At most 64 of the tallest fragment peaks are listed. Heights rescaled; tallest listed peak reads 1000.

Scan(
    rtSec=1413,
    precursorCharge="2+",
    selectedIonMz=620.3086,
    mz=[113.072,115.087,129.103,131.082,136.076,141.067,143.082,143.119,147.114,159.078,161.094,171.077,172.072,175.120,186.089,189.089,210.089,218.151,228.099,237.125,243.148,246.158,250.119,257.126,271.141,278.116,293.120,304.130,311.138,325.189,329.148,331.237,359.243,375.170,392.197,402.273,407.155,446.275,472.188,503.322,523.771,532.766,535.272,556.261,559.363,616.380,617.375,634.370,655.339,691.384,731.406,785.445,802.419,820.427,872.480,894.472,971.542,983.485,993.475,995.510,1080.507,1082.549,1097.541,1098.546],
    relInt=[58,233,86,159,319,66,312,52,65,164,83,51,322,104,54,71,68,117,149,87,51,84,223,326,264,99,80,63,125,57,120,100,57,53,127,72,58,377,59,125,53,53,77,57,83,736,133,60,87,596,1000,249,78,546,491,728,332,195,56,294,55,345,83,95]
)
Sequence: AANYEGMTALAK (confident, 99%)
Modified residues: none
Theoretical neutral mass: 1238.5965 Da
Bond coverage: 9 of 11
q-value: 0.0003
Peak identities: [(115.087, "a2"), (129.103, "y1-H2O"), (136.076, "immonium Y"), (143.082, "b2"), (147.114, "y1"), (218.151, "y2"), (257.126, "b3"), (331.237, "y3"), (402.273, "y4"), (407.155, "int(NYE)"), (503.322, "y5"), (691.384, "y7"), (802.419, "y8-H2O"), (820.427, "y8"), (983.485, "y9"), (1080.507, "y10-NH3"), (1097.541, "y10"), (1098.546, "y10 iso1")]

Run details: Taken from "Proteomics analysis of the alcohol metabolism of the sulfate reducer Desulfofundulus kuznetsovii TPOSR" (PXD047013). Sample from Desulfofundulus sp. TPOSR. Sample details: strain: TPOSR (DSM 110707); genome: GCF_011393055.1; material: cells; treatment: lactate (20 mM) as electron donor; time: mid-exponential phase. Proteolysis: trypsin. How were the spectra acquired? On Orbitrap Exploris 480, using HCD.